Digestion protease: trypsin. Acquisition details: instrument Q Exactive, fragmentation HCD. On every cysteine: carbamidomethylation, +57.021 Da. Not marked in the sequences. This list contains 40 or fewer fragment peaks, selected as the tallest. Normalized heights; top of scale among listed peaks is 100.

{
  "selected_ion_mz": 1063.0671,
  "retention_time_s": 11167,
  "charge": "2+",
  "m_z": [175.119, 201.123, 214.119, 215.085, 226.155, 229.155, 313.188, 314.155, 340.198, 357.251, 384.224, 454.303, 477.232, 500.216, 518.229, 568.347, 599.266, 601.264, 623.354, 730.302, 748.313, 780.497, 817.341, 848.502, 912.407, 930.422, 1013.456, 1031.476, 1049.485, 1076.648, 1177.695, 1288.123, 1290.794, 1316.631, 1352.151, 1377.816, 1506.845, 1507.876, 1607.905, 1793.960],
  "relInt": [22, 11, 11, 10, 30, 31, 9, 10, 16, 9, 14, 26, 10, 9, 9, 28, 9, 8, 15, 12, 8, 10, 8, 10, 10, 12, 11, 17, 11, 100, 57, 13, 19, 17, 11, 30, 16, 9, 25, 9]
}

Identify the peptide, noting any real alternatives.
{"MTVGETESLTPAQLVNPKPL": "high"}

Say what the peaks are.
1076.65 = y10 | 1177.70 = y11 | 229.16 = y2 | 1377.82 = y13 | 226.16 = internal-PK | 568.35 = y5 | 454.30 = y4 | 1607.91 = y15 | 1290.79 = y12 | 1031.48 = b10-H2O | 1506.85 = y14 | 340.20 = internal-NPK | 623.35 = internal-PAQLVN | 730.30 = b7-H2O | 930.42 = b9-H2O | 1049.49 = b10 | 201.12 = internal-TV | 214.12 = internal-VN | 314.16 = b3-H2O | 780.50 = y7 | 215.09 = b2-H2O | 313.19 = internal-AQL | 518.23 = b5 | 500.22 = b5-H2O | 1793.96 = y17 | 357.25 = y3 | 817.34 = b8-H2O | 748.31 = b7 | 601.26 = b6-H2O

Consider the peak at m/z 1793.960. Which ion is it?
The peak at m/z 1793.960 is the ion y17, which here means the last 17 residues (GETESLTPAQLVNPKPL), charge 1+.